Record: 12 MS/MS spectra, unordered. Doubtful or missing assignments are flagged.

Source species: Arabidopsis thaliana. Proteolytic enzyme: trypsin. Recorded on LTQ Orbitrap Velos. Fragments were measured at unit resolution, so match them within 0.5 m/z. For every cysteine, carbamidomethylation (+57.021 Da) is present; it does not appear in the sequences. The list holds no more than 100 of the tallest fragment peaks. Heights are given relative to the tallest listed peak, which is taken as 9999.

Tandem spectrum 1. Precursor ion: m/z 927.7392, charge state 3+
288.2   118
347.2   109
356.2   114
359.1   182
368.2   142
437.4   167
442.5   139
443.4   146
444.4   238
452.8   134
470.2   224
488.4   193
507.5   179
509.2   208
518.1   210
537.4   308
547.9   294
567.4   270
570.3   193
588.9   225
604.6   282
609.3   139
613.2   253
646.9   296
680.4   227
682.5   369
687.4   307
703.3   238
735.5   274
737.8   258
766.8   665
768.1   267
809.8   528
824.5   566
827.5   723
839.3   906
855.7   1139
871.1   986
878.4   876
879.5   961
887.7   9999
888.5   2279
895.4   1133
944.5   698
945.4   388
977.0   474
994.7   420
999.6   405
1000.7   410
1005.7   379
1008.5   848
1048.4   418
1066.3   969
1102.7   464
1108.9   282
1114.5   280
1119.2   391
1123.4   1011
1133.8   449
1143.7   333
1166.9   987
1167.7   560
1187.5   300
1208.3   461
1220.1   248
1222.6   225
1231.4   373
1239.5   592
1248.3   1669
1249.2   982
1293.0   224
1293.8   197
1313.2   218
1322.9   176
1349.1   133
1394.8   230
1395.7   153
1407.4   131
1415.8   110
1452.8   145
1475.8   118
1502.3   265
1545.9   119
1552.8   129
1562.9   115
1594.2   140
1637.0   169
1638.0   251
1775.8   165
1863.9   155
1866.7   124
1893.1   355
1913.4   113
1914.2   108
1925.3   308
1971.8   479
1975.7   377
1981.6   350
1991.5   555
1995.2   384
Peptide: [+42.0106]-IMYSNDELPPEQDDTSFYSGM[+15.9949]KR
Certainty: high
Elemental formula: C119H177N29O44S2
Precursor mass error: +0.4 ppm
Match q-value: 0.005
Order taken from the database: I1-M2, Y3-S4, D6-E7, P10-D13, D14-R23
Peak identities: {"537.4": "b4", "604.6": "y10++", "839.3": "y14++", "878.4": "b7-NH3 or y15-H2O++", "887.7": "y15++", "895.4": "b7", "999.6": "y17-H2O++", "1008.5": "b8 or y17++", "1066.3": "y18++", "1123.4": "y19++", "1166.9": "y20++ or b20++", "1248.3": "y21++"}

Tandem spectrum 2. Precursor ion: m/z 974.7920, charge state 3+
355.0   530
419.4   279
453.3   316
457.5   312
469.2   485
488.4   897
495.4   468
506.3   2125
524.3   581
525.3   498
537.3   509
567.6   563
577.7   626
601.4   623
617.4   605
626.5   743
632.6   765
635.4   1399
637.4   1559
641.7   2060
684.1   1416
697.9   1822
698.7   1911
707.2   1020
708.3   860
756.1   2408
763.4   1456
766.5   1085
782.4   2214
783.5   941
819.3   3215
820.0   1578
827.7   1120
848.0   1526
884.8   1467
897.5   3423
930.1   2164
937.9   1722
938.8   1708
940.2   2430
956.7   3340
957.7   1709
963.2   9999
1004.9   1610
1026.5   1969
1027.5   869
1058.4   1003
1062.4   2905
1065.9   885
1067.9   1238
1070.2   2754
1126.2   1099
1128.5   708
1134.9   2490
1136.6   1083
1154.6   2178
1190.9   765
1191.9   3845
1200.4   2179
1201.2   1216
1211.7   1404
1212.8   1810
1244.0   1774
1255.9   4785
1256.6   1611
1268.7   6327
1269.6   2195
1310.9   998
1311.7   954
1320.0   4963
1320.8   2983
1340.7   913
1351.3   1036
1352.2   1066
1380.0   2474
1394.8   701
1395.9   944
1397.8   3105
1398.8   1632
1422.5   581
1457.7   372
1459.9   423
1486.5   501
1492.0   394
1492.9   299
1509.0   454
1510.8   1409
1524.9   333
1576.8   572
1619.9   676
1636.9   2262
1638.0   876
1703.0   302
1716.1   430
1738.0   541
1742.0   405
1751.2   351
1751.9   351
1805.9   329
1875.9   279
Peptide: LEK[+42.0106]EIETYHNLLEGGQEDFESSGAGK
Certainty: low
Also possible: [+42.0106]-LEKEIETYHNLLEGGQEDFESSGAGK (very low)
Localization is not certain.
Peak identities (first sequence): {"419.4": "y5", "488.4": "y6-H2O", "506.3": "y6", "524.3": "b4-H2O", "617.4": "y7-H2O", "635.4": "y7", "637.4": "b5-H2O", "707.2": "b11++", "756.1": "y15++", "763.4": "b12++ or b19+++", "766.5": "b6-H2O", "782.4": "y8", "783.5": "y8 isotope", "897.5": "y9", "937.9": "y18++", "940.2": "b16-H2O++", "1026.5": "y10", "1027.5": "y10 isotope", "1070.2": "y20++", "1134.9": "y21++", "1136.6": "y11-H2O", "1154.6": "y11", "1211.7": "y12", "1255.9": "y23++", "1268.7": "y13", "1269.6": "y13 isotope", "1340.7": "y24++", "1351.3": "b24-H2O++", "1394.8": "b11-H2O", "1395.9": "b11-NH3", "1397.8": "y14", "1398.8": "y14 isotope", "1510.8": "y15", "1636.9": "b13-H2O", "1638.0": "b13-H2O isotope", "1751.9": "b15-NH3"}

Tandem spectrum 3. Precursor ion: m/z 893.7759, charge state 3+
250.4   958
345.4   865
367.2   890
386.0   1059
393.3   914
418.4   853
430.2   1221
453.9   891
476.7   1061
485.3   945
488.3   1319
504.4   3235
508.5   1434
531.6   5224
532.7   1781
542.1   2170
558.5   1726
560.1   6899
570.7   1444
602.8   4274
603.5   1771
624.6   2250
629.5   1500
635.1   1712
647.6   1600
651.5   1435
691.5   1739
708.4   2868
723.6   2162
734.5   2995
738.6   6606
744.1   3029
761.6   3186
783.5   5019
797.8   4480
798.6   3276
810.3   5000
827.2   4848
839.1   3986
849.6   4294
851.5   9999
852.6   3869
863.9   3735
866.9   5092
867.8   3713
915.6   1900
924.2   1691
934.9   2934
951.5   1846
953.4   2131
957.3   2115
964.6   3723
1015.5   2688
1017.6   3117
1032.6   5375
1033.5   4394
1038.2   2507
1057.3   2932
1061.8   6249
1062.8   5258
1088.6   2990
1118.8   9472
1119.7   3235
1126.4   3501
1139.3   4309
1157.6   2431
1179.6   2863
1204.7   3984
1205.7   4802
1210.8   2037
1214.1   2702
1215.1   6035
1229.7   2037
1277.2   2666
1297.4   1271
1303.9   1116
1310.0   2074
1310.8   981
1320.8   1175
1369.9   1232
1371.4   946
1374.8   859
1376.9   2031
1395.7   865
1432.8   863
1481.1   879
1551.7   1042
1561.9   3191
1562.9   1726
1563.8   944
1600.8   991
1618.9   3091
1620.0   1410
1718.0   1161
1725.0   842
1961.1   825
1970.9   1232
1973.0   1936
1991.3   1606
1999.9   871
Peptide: [+26.0157]-LLNHFM[+15.9949]AYGDVEEGPLGFDKVTGK
Certainty: high
Precursor mass error: +0.3 ppm
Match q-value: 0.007
Order taken from the database: L1-L2, A7-Y8, G9-D10, G17-F18, D19-K24
Peak identities: {"367.2": "b3", "504.4": "b4", "560.1": "y11++", "602.8": "b10++", "624.6": "y12++", "629.5": "y6-H2O", "647.6": "y6", "651.5": "b5", "738.6": "y14++", "798.6": "b6", "810.3": "b14++", "849.6": "b15-H2O++", "851.5": "y8", "852.6": "y8 isotope", "964.6": "y9", "1032.6": "b8", "1033.5": "b8 isotope", "1061.8": "y10", "1062.8": "y10 isotope", "1088.6": "y20++", "1118.8": "y11", "1119.7": "y11 isotope", "1204.7": "b10", "1214.1": "y22++", "1229.7": "b22-H2O++ or y12-H2O", "1376.9": "y13", "1432.8": "b12", "1561.9": "b13", "1562.9": "b13 isotope", "1600.8": "b14-H2O", "1618.9": "b14", "1620.0": "b14 isotope"}

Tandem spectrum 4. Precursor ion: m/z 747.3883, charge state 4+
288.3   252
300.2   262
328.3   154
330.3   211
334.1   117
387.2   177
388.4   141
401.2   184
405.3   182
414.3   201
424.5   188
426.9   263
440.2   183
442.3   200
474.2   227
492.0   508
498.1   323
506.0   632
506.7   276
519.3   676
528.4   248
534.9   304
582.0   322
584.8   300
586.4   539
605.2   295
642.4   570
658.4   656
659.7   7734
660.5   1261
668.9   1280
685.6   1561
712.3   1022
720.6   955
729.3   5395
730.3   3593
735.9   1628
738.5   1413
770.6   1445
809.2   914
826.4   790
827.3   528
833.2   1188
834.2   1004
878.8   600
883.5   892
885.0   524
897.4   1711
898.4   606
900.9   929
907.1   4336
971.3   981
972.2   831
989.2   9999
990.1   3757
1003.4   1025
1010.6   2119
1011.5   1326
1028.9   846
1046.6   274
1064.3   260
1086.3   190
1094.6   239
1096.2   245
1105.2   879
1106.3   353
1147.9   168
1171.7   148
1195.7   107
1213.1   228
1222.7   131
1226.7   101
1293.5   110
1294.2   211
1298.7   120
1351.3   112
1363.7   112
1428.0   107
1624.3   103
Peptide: KFETLS[+27.9949]YLPDLTDSELAKEVDYLIR
Certainty: very low
Also possible: KFET[+27.9949]LSYLPDLTDSELAKEVDYLIR (very low)
Localization is not certain.
Peak identities (first sequence): {"288.3": "y2", "659.7": "y17+++", "826.4": "y14++", "897.4": "b7", "898.4": "b7 isotope", "900.9": "b23+++", "907.1": "y7", "989.2": "y17++", "1010.6": "b8", "1011.5": "b8 isotope", "1096.2": "b19-H2O++", "1105.2": "b19++"}

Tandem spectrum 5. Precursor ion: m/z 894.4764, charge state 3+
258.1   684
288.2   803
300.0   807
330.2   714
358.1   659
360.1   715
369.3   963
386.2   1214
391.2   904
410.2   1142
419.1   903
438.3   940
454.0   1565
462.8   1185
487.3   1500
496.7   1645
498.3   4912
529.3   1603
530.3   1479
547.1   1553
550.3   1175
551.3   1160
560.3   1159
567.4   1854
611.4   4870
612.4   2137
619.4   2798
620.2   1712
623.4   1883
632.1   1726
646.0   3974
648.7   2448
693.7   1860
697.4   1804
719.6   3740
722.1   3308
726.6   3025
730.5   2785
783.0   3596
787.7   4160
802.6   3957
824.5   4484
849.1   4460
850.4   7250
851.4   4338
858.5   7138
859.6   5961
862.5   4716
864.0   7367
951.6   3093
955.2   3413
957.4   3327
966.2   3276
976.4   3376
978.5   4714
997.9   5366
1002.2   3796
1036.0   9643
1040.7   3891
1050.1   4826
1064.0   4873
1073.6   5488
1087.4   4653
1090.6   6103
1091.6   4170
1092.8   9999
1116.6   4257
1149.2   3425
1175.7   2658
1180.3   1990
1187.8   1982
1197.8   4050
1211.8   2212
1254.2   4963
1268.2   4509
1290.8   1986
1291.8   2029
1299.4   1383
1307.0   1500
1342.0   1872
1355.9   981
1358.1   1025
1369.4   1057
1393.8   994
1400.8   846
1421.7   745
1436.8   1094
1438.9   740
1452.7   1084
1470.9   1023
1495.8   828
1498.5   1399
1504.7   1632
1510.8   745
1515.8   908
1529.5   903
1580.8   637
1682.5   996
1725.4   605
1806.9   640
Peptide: [+42.0106]-ADVYKPQLGYISTLNSYDLPILR
Certainty: moderate
Peak identities: {"288.2": "y2", "300.0": "a3", "498.3": "y4", "611.4": "y5", "612.4": "y5 isotope", "619.4": "b5", "646.0": "b11++", "726.6": "y6", "957.4": "b8", "976.4": "y8", "978.5": "b17++", "1036.0": "b18++", "1090.6": "y9", "1091.6": "y9 isotope", "1092.8": "b19++", "1197.8": "b21++", "1254.2": "b22++", "1290.8": "b11", "1291.8": "b11 isotope", "1504.7": "y13"}

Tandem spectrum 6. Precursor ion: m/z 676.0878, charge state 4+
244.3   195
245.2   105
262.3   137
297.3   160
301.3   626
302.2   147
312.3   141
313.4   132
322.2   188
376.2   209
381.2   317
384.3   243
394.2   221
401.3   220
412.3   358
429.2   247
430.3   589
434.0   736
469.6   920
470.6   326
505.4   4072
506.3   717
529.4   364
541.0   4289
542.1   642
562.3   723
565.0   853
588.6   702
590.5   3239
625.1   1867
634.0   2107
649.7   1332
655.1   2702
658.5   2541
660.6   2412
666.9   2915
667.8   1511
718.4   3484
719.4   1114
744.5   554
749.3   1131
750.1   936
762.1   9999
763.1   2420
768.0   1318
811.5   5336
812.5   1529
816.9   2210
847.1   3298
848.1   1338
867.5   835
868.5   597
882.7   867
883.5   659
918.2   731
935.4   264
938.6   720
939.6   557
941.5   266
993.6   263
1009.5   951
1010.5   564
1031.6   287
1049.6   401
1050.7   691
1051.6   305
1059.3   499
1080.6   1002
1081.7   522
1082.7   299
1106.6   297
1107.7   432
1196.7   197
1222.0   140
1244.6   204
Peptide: GPVFGGAPIAAAAVSAPAQHSN[+0.9840]SEHTQK
Certainty: very low
Also possible: GPVFGGAPIAAAAVSAPAQ[+0.9840]HSNSEHTQK (very low); GPVFGGAPIAAAAVSAPAQHSNSEHTQ[+0.9840]K (very low)
Localization is not certain.
Peak identities (first sequence): {"376.2": "y3", "401.3": "b4", "505.4": "b12++", "541.0": "b13++", "565.0": "y16+++", "590.5": "b14++", "625.1": "b15-H2O++", "634.0": "b15++", "660.6": "b16-H2O++", "744.5": "b18-H2O++", "762.1": "y14++", "768.0": "y24+++", "811.5": "y15++", "816.9": "y25+++", "847.1": "y16++", "867.5": "b10", "868.5": "b10 isotope", "882.7": "y17++", "918.2": "y18++", "938.6": "b11", "1009.5": "b12", "1010.5": "b12 isotope", "1080.6": "b13", "1081.7": "b13 isotope"}

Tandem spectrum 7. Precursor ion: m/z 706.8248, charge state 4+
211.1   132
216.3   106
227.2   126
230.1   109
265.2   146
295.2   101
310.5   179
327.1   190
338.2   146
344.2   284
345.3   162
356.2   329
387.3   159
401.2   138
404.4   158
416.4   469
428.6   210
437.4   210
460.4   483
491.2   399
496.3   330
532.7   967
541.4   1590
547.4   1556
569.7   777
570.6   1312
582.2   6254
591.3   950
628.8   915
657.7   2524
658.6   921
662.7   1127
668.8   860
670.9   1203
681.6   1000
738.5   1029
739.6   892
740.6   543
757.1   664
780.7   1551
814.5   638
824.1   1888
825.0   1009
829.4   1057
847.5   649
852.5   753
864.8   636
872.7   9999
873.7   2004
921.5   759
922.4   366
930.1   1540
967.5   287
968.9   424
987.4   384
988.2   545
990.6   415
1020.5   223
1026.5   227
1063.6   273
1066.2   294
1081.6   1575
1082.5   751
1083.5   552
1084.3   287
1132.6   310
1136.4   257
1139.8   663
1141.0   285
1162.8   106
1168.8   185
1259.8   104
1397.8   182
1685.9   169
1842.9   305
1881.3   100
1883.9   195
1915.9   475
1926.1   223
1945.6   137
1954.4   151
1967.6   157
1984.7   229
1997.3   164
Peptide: SRTDMFNNDPSFVSSPHSTGIPGSMR
Certainty: very high
Elemental formula: C118H182N36O41S2
Precursor mass error: -0.1 ppm
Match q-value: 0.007
Order taken from the database: S1-D4, F12-V13, P16-I21, P22-R26
Peak identities: {"460.4": "b4", "541.4": "b9++", "547.4": "y5", "570.6": "y11++", "582.2": "y17+++", "591.3": "b5", "657.7": "y13++", "738.5": "b6", "780.7": "y15++", "824.1": "y16++", "852.5": "b7", "872.7": "y17++", "930.1": "y18++", "987.4": "y19++", "1063.6": "b9-H2O", "1081.6": "b9", "1082.5": "b9 isotope", "1685.9": "b15"}

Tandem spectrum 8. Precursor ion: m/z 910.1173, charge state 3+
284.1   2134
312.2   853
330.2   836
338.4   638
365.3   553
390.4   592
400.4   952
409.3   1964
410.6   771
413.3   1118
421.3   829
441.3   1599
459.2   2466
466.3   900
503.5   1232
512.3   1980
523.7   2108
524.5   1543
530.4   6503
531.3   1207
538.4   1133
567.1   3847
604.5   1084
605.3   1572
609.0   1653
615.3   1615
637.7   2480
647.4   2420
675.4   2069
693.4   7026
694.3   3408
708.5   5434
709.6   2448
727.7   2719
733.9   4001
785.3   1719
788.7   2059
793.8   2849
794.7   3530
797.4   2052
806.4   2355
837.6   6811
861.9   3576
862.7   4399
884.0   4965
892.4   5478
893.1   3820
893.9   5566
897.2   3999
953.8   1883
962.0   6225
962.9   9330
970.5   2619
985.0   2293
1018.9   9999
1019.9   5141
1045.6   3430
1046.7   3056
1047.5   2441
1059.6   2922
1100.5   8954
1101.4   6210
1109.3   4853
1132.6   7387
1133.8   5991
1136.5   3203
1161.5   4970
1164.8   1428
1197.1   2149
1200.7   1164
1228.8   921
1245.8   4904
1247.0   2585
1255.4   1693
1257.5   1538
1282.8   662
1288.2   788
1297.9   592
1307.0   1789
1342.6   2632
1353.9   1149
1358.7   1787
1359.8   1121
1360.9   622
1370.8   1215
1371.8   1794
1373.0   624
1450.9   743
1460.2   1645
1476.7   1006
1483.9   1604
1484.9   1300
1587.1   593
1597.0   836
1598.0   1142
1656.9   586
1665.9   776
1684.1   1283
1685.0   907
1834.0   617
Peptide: SGYEAYLVTHNLLISHAEAVEAYR, carrying a sodium ion in place of a proton (+21.982 Da) at an undetermined site
Certainty: high
Peak identities: {"338.4": "y2", "409.3": "y3", "441.3": "b4-H2O", "459.2": "b4", "512.3": "b5-H2O", "530.4": "b5", "531.3": "b5 isotope", "538.4": "y4", "567.1": "y10++", "609.0": "y16+++", "675.4": "b6-H2O", "693.4": "b6", "694.3": "b6 isotope", "708.5": "y6", "709.6": "y6 isotope", "727.7": "y13-H2O++", "793.8": "y14++", "806.4": "b7", "837.6": "y7", "861.9": "y15++", "962.0": "y17++", "1018.9": "y18++", "1045.6": "y9", "1100.5": "y19++", "1132.6": "y10", "1133.8": "y10 isotope", "1228.8": "y11-NH3", "1245.8": "y11", "1257.5": "b11", "1358.7": "y12", "1359.8": "y12 isotope", "1370.8": "b12", "1483.9": "b13", "1484.9": "b13 isotope", "1597.0": "b14", "1665.9": "b15-H2O", "1684.1": "b15", "1685.0": "b15 isotope"}

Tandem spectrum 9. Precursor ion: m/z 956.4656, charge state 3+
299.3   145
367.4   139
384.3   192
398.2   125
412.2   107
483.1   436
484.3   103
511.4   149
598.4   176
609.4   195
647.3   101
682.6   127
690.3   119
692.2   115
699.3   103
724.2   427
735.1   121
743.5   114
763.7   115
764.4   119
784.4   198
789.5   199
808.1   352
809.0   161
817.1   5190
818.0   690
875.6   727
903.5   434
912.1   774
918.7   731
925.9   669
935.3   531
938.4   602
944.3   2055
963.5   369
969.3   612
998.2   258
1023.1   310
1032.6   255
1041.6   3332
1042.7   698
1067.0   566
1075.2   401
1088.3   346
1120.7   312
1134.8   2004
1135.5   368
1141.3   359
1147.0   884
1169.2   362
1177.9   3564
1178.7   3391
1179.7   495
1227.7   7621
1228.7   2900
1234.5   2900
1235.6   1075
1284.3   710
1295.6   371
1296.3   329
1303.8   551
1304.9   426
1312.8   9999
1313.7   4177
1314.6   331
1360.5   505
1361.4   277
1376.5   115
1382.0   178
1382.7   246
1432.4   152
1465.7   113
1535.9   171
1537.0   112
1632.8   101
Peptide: SPLASHPSDDNLPPGFGGPFSANESQIK at M+1
Certainty: low
Peak identities: {"817.1": "y16++ or b16++", "1075.2": "b22++", "1120.7": "y10", "1177.9": "y11", "1234.5": "y12 or b12", "1360.5": "b27++"}

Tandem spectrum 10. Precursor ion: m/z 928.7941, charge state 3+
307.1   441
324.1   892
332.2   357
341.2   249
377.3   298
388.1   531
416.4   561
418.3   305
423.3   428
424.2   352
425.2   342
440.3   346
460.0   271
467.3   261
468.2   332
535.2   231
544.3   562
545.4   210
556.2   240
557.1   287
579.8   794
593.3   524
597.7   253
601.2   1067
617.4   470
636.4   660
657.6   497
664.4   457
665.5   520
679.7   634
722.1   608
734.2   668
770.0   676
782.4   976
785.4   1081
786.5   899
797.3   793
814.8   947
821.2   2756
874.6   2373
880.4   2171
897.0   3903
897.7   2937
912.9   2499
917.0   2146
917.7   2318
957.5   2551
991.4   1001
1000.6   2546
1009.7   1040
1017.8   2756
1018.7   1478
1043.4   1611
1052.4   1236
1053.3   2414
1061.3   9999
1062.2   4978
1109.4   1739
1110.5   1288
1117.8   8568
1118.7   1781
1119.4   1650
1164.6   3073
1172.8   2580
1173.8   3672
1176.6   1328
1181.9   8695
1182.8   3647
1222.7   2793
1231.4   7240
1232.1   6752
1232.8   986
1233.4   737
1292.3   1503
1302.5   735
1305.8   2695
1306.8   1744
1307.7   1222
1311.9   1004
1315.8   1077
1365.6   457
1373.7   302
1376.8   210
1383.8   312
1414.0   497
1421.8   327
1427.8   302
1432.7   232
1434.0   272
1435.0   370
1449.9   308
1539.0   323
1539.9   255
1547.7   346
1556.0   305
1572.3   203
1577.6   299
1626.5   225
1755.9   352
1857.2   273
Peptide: YCVQLSQIQAQISALEEQLQQIR and a calcium ion in place of two protons (+37.947 Da), position not fixed by the fragments
Certainty: high
Peak identities: {"324.1": "b2", "416.4": "y3", "423.3": "b3", "544.3": "y4", "545.4": "y4 isotope", "657.6": "y5", "664.4": "b5", "785.4": "y6", "797.3": "y13++", "897.0": "y15++", "917.0": "b16++", "991.4": "b17-H2O++", "1000.6": "b17++", "1017.8": "y17++", "1052.4": "y18-H2O++ or y18-NH3++", "1061.3": "y18++", "1117.8": "y19++", "1172.8": "y20-H2O++", "1181.9": "y20++", "1231.4": "y21++", "1305.8": "b22++", "1432.7": "b12"}

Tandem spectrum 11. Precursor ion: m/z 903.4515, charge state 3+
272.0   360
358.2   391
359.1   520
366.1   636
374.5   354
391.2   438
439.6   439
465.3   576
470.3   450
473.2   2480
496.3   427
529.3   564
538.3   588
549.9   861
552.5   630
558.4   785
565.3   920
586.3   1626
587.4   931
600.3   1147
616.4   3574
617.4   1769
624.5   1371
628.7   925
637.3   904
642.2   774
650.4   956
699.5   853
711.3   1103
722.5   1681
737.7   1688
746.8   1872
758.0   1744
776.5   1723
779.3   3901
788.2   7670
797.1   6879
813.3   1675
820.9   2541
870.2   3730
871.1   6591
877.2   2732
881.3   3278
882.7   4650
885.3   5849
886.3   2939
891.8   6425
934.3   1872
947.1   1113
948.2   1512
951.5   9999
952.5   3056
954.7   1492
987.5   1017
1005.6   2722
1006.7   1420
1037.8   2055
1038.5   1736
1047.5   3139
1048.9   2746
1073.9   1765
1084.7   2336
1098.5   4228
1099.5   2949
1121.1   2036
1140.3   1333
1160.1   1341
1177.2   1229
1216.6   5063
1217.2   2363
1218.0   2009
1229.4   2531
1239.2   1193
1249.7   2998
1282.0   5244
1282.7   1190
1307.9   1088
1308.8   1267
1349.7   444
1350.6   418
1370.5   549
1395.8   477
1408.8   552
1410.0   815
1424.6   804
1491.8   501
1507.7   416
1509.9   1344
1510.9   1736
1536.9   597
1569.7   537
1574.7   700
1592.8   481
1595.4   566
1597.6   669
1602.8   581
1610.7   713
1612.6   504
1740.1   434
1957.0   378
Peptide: [+26.0157]-ALDFILGWHLDTTTFGDYPQIMK
Certainty: moderate
Peak identities: {"391.2": "y3", "473.2": "b4", "549.9": "y9++", "558.4": "a5", "586.3": "b5", "600.3": "y10++", "616.4": "y5", "617.4": "y5 isotope", "699.5": "b6", "779.3": "y6", "797.1": "b14-H2O++", "951.5": "y8", "952.5": "y8 isotope", "1005.6": "y17++", "1047.5": "b18++", "1098.5": "y9", "1099.5": "y9 isotope", "1216.6": "b21++", "1249.7": "y21++", "1282.0": "b22++", "1408.8": "b12", "1491.8": "b13-H2O", "1509.9": "b13", "1592.8": "b14-H2O", "1610.7": "b14"}

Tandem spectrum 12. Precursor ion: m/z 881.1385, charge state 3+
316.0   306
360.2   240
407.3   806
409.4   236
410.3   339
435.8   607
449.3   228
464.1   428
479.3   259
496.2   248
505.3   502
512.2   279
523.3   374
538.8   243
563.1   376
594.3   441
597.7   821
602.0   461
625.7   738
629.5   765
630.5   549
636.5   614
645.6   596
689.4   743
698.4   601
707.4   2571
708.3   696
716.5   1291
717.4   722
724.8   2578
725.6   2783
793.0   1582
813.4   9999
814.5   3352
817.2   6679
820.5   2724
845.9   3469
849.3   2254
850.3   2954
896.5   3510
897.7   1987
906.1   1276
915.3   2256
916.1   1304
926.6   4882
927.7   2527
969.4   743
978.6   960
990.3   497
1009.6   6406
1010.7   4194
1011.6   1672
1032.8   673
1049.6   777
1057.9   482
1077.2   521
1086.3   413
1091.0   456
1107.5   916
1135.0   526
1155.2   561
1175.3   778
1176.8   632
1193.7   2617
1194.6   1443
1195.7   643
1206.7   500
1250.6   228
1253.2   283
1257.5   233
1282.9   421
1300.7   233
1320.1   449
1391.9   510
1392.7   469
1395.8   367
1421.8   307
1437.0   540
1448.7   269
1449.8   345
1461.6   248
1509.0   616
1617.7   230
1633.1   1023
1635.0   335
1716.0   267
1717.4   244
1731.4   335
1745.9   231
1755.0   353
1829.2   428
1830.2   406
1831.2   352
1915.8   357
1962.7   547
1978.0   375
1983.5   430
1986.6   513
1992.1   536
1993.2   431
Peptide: [+42.0106]-RPSANGTGILPSPTGPGILPSPAQGTR
Certainty: very low
Also possible: [+42.0106]-RPSANGTGLLPSPTGPGILPSPAQGTR (very low)
The sequence fits with Ile and with Leu.
Peak identities (first sequence): {"407.3": "y8++", "597.7": "b12++ or y12++", "629.5": "y6", "716.5": "y7", "717.4": "y7 isotope", "724.8": "b15++ or y15++", "793.0": "b17-H2O++", "813.4": "y8", "814.5": "y8 isotope", "817.2": "y17++", "896.5": "b9", "897.7": "b9 isotope", "906.1": "b19-H2O++", "915.3": "b19++", "926.6": "y9", "927.7": "y9 isotope", "1009.6": "b10 or y21++", "1155.2": "b24++", "1193.7": "y12 or b12", "1391.9": "b14", "1392.7": "b14 isotope", "1716.0": "b18"}